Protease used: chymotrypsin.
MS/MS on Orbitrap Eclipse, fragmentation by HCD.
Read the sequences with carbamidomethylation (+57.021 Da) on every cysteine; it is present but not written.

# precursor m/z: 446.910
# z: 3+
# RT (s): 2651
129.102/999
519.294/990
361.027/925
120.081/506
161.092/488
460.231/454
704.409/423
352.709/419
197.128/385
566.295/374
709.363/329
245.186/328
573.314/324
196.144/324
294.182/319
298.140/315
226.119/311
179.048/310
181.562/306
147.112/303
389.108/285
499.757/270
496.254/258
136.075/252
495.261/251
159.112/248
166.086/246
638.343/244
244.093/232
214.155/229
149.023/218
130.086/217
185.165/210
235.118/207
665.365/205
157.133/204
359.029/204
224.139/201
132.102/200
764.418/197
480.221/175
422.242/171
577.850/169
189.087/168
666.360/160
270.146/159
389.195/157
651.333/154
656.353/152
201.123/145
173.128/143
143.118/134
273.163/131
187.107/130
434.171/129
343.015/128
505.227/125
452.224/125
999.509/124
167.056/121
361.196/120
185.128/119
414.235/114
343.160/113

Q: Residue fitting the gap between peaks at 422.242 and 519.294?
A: Delta = 97.052; match: proline (P) (residue mass 97.053).

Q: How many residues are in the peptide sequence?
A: Number of residues: 12.

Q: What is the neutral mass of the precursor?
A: 1337.708 Da, from (m/z − 1.00728) × 3.

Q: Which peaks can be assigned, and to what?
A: 120.081 (imm. F); 129.102 (y1-H2O); 130.086 (y1-NH3); 147.112 (y1); 214.155 (a2); 224.139 (b2-H2O); 244.093 (internal-GDA); 294.182 (y2); 343.160 (internal-VGDA); 422.242 (y3); 495.261 (b5-H2O); 499.757 (y9(2+)); 519.294 (y4); 566.295 (b6-H2O); 656.353 (y5); 665.365 (b7-H2O)

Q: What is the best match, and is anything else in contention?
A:
#1 QLVGDAVHPQFK (99%)

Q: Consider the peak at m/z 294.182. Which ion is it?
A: That peak, m/z 294.182, is y2: the last 2 residues (FK), charge 1+.

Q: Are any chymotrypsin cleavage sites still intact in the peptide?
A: 2 left uncut: after L2 and F11.